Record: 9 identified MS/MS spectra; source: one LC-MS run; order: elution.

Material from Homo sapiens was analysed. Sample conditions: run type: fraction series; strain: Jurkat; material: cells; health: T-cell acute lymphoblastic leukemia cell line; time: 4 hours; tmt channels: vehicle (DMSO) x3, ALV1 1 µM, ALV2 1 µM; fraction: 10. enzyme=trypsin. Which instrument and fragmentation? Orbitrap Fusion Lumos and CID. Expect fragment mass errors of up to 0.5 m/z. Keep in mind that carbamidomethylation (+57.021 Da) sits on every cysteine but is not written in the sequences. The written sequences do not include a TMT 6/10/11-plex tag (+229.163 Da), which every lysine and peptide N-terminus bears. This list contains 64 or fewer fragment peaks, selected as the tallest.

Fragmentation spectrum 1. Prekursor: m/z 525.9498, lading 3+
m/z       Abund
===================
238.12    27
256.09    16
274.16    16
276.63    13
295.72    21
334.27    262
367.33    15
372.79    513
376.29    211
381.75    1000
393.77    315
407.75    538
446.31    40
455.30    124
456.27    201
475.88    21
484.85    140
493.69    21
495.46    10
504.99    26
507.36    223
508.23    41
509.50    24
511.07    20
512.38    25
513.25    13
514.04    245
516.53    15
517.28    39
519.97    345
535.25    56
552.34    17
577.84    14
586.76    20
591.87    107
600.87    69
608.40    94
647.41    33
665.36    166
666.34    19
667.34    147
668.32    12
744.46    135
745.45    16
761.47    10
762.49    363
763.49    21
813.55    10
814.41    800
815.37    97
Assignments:
| m/z | ion |
|---|---|
| 376.29 | y1 +K |
| 507.36 | y2 +M |
| 608.40 | y3 +T |
| 665.36 | y4 +G |
| 762.49 | y5 +P |
| 381.75 | y5^2 |
| 455.30 | y6^2 +F |
| 667.34 | b4 |
| 334.27 | b4^2 |
| 814.41 | b5 +F |
| 407.75 | b5^2 |
| 456.27 | b6^2 +P |
| 484.85 | b7^2 +G |
| 600.87 | b9^2 +TM |
| 647.41 | y4-H2O |
| 744.46 | y5-H2O |
| 372.79 | y5-H2O^2 |
| 446.31 | y6-H2O^2 |
| 475.88 | b7-H2O^2 |
| 591.87 | b9-H2O^2 |
| 519.97 | precursor-H2O^3 |
| 508.23 | y2 isotope |
| 666.34 | y4 isotope |
| 668.32 | b4 isotope |
| 745.45 | y5-H2O isotope |
| 763.49 | y5 isotope |
| 815.37 | b5 isotope |
Best hit: HGQDFPGTMK
Conf.: 99%
Calculated mass: 1574.8281 Da | Matched intensity: 85%

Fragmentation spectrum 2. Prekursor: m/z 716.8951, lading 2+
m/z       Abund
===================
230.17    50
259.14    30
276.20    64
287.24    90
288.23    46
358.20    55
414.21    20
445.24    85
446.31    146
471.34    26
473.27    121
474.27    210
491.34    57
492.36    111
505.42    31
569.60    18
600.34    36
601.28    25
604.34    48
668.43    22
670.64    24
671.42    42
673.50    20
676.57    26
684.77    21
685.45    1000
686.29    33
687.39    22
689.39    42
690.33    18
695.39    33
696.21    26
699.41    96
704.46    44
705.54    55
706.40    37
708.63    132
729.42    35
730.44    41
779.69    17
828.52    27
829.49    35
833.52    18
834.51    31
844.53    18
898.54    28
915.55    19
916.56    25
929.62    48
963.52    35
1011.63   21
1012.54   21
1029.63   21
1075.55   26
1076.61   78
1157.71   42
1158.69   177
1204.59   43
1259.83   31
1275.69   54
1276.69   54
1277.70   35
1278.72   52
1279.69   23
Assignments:
| m/z | ion |
|---|---|
| 276.20 | y2 +TR |
| 704.46 | y6 |
| 1075.55 | y9 +LEE |
| 358.20 | b1 +Q |
| 471.34 | b2 +L |
| 600.34 | b3 +E |
| 729.42 | b4 +E |
| 828.52 | b5 +V |
| 915.55 | b6 +S |
| 1157.71 | b8 +LE |
| 259.14 | y2-NH3 |
| 898.54 | b6-NH3 |
| 1011.63 | b7-NH3 |
Best hit: QLEEVSLETR
Conf.: 90%
Calculated mass: 1431.7772 Da | Matched intensity: 11%

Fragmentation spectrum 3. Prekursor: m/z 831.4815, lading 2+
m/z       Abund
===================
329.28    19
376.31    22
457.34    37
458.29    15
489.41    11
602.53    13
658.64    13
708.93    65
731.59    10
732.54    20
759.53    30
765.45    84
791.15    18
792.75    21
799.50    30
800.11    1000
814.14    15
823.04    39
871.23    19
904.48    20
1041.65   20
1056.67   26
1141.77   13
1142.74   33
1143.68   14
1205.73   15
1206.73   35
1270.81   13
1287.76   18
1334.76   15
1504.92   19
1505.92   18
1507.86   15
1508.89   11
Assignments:
| m/z | ion |
|---|---|
| 376.31 | y1 +K |
| 489.41 | y2 +L |
| 457.34 | b2 +VQ |
| 458.29 | b2 isotope |
Best hit: VQPM[+15.9949]TEELLK
Conf.: 90%
Calculated mass: 1660.9475 Da | Matched intensity: 5%

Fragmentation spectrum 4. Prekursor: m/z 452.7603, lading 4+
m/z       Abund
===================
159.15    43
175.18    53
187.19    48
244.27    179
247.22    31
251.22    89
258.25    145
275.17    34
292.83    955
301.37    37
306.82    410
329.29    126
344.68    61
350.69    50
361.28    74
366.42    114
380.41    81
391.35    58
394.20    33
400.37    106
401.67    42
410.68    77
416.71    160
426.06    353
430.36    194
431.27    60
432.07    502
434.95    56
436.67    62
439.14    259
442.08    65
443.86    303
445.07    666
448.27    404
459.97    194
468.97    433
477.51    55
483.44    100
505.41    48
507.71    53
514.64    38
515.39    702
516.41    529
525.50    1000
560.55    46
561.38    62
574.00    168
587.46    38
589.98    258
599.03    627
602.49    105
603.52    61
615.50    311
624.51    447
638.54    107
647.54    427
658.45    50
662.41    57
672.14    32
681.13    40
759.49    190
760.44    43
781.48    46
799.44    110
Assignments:
| m/z | ion |
|---|---|
| 175.18 | y1 +R |
| 361.28 | y3 +SV |
| 448.27 | y4 +S |
| 561.38 | y5 +I |
| 662.41 | y6 +T |
| 799.44 | y7 +H |
| 400.37 | y7^2 |
| 468.97 | y8^2 +H |
| 525.50 | y9^2 +L |
| 599.03 | y10^2 +F |
| 647.54 | y11^2 +P |
| 432.07 | y11^3 |
| 329.29 | b1 +V |
| 515.39 | b2 +W |
| 258.25 | b2^2 |
| 759.49 | b4 +PF |
| 380.41 | b4^2 |
| 505.41 | b6^2 +LH |
| 574.00 | b7^2 +H |
| 624.51 | b8^2 +T |
| 416.71 | b8^3 |
| 681.13 | b9^2 +I |
| 483.44 | b10^3 +S |
| 430.36 | y4-H2O |
| 459.97 | y8-H2O^2 |
| 589.98 | y10-H2O^2 |
| 638.54 | y11-H2O^2 |
| 615.50 | b8-H2O^2 |
| 301.37 | a1 |
| 159.15 | immonium W |
| 760.44 | b4 isotope |
Best hit: VWPFLHHTISSVR
Conf.: 99%
Calculated mass: 1807.0096 Da | Matched intensity: 59%

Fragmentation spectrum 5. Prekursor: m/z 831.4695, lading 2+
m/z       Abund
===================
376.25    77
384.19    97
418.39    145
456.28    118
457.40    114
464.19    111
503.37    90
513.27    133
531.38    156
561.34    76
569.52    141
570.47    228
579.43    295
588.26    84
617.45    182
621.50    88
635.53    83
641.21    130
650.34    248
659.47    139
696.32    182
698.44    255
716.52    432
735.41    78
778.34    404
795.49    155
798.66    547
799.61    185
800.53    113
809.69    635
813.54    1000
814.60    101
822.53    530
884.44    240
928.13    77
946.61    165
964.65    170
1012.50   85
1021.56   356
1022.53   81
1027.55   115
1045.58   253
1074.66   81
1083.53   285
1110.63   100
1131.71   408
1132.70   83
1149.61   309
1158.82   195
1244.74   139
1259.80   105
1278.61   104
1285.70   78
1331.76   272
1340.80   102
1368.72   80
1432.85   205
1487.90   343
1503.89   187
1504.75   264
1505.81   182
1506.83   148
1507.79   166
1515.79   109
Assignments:
| m/z | ion |
|---|---|
| 617.45 | y5 |
| 946.61 | y8 +LSE |
| 1074.66 | y9 +Q |
| 1131.71 | y10 +G |
| 1244.74 | y11 +L |
| 1331.76 | y12 +S |
| 418.39 | b2 +TS |
| 531.38 | b3 +L |
| 716.52 | b5 +GQ |
| 1045.58 | b8 +LSE |
| 1158.82 | b9 +L |
| 1259.80 | b10 +T |
| 1487.90 | b12 +VE |
| 570.47 | b4-H2O |
| 698.44 | b5-H2O |
| 1027.55 | b8-H2O |
| 1340.80 | b11-H2O |
| 503.37 | a3 |
| 822.53 | precursor-H2O^2 |
| 1132.70 | y10 isotope |
Best hit: TSLGQLSELTVER
Conf.: 99%
Calculated mass: 1660.9199 Da | Matched intensity: 33%

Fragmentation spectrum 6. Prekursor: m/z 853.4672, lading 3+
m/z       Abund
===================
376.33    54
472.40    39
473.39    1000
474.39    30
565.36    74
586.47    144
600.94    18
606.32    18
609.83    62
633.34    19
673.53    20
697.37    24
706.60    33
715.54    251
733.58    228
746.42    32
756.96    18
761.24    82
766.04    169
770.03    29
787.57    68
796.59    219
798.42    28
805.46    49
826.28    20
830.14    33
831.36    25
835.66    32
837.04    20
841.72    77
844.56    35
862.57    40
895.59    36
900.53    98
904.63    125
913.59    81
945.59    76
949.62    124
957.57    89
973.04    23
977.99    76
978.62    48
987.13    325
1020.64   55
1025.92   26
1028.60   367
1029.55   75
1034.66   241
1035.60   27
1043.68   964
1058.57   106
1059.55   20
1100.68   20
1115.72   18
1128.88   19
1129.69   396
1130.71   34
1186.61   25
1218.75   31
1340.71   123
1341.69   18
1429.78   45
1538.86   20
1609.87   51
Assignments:
| m/z | ion |
|---|---|
| 376.33 | y1 +K |
| 473.39 | y2 +P |
| 586.47 | y3 +I |
| 733.58 | y4 +F |
| 862.57 | y5 +E |
| 949.62 | y6 +S |
| 1020.64 | y7 +A |
| 1218.75 | y9 +PT |
| 609.83 | y9^2 |
| 1429.78 | y11 +PN |
| 766.04 | y12^2 +T |
| 830.14 | y13^2 +Q |
| 787.57 | b5 |
| 900.53 | b6 +L |
| 1028.60 | b7 +Q |
| 1129.69 | b8 +T |
| 1340.71 | b10 +PN |
| 1538.86 | b12 +PT |
| 770.03 | b12^2 |
| 1609.87 | b13 +A |
| 805.46 | b13^2 |
| 913.59 | b15^2 +SE |
| 987.13 | b16^2 +F |
| 1043.68 | b17^2 +I |
| 844.56 | y5-H2O |
| 706.60 | y11-H2O^2 |
| 761.24 | b12-H2O^2 |
| 796.59 | b13-H2O^2 |
| 904.63 | b15-H2O^2 |
| 1034.66 | b17-H2O^2 |
| 715.54 | y11^2 or y4-H2O |
| 474.39 | y2 isotope |
| 1029.55 | b7 isotope |
| 1130.71 | b8 isotope |
| 1341.69 | b10 isotope |
Best hit: VTENNLQTPNPTASEFIPK
Conf.: 99%
Calculated mass: 2557.3794 Da | Matched intensity: 84%

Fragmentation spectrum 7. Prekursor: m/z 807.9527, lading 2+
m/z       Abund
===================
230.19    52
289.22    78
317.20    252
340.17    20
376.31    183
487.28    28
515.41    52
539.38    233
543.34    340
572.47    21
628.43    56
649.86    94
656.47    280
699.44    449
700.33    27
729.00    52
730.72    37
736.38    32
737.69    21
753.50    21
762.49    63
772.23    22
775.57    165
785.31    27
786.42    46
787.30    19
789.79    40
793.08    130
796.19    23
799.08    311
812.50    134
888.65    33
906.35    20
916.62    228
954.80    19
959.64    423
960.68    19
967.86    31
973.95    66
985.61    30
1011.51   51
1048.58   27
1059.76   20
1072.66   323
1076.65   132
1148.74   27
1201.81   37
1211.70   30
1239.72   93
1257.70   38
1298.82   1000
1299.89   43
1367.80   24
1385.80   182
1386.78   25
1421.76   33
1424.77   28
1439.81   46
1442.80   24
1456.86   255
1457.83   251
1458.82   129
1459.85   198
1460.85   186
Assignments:
| m/z | ion |
|---|---|
| 376.31 | y1 +K |
| 539.38 | y2 +Y |
| 699.44 | y3 +C |
| 812.50 | y4 +L |
| 959.64 | y5 +F |
| 1072.66 | y6 +L |
| 1201.81 | y7 +E |
| 1298.82 | y8 +P |
| 649.86 | y8^2 |
| 317.20 | b1 +S |
| 543.34 | b3 +PE |
| 656.47 | b4 +L |
| 916.62 | b6 +FL |
| 1076.65 | b7 +C |
| 1239.72 | b8 +Y |
| 289.22 | a1 |
| 515.41 | a3 |
| 628.43 | a4 |
| 775.57 | a5 |
| 888.65 | a6 |
| 1048.58 | a7 |
| 1211.70 | a8 |
| 799.08 | precursor-H2O^2 |
| 700.33 | y3 isotope |
| 960.68 | y5 isotope |
| 1299.89 | y8 isotope |
Best hit: SPELFLCYK
Conf.: 99%
Calculated mass: 1613.8893 Da | Matched intensity: 68%

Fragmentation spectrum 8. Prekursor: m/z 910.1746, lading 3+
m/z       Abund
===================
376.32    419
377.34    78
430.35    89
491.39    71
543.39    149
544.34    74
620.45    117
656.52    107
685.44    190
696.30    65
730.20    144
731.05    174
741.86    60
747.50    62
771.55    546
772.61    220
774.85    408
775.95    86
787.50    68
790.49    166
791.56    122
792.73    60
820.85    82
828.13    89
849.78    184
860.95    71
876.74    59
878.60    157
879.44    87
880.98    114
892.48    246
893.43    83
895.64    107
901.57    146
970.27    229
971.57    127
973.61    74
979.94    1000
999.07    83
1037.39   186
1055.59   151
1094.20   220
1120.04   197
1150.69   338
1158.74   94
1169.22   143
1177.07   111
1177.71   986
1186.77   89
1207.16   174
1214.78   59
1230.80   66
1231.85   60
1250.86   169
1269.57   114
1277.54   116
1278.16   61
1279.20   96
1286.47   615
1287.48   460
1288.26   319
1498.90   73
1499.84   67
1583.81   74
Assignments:
| m/z | ion |
|---|---|
| 376.32 | y1 +K |
| 491.39 | y2 +D |
| 620.45 | y3 +E |
| 790.49 | y5 +GI |
| 1498.90 | y12 |
| 828.13 | y13^2 +R |
| 878.60 | y14^2 +T |
| 979.94 | y16^2 +MA |
| 1037.39 | y17^2 +D |
| 430.35 | b2 +SI |
| 543.39 | b3 +L |
| 656.52 | b4 +L |
| 771.55 | b5 +D |
| 973.61 | b7 +MA |
| 1230.80 | b9 +TR |
| 1583.81 | b13 |
| 849.78 | b14^2 +N |
| 970.27 | b16^2 +LQ |
| 1055.59 | b18^2 +GI |
| 1120.04 | b19^2 +E |
| 1177.07 | b20^2 +D |
| 901.57 | y6-NH3 |
| 377.34 | y1 isotope |
| 772.61 | b5 isotope |
| 1231.85 | b9 isotope |
| 1499.84 | y12 isotope |
Best hit: SILLDMATRPAGQNLQGIEDK
Conf.: 99%
Calculated mass: 2727.4995 Da | Matched intensity: 42%

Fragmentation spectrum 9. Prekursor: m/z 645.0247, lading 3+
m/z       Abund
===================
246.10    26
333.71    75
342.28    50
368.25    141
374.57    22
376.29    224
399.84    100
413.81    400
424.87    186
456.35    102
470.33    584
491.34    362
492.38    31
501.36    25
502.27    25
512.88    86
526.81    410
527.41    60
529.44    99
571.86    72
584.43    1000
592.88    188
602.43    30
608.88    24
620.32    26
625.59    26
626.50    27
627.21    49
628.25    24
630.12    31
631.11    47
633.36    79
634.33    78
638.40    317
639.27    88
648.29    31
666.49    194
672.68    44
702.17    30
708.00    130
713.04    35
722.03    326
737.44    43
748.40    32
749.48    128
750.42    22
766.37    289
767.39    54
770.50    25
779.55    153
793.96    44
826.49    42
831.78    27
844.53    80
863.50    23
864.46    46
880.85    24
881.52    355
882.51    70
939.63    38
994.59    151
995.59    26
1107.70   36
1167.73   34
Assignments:
| m/z | ion |
|---|---|
| 376.29 | y1 +K |
| 491.34 | y2 +D |
| 638.40 | y3 +F |
| 766.37 | y4 +Q |
| 881.52 | y5 +D |
| 994.59 | y6 +L |
| 1107.70 | y7 +L |
| 529.44 | b3 +VSL |
| 666.49 | b4 +H |
| 333.71 | b4^2 |
| 826.49 | b5 +C |
| 413.81 | b5^2 |
| 939.63 | b6 +L |
| 470.33 | b6^2 |
| 526.81 | b7^2 +L |
| 1167.73 | b8 +D |
| 584.43 | b8^2 |
| 722.03 | b10^2 +QF |
| 779.55 | b11^2 +D |
| 749.48 | y4-NH3 |
| 863.50 | y5-H2O |
| 864.46 | y5-NH3 |
| 501.36 | a3 |
| 492.38 | y2 isotope |
| 639.27 | y3 isotope |
| 767.39 | y4 isotope |
| 882.51 | y5 isotope |
| 995.59 | y6 isotope |
Best hit: VSLHCLLDQFDK
Conf.: 99%
Calculated mass: 1932.0545 Da | Matched intensity: 73%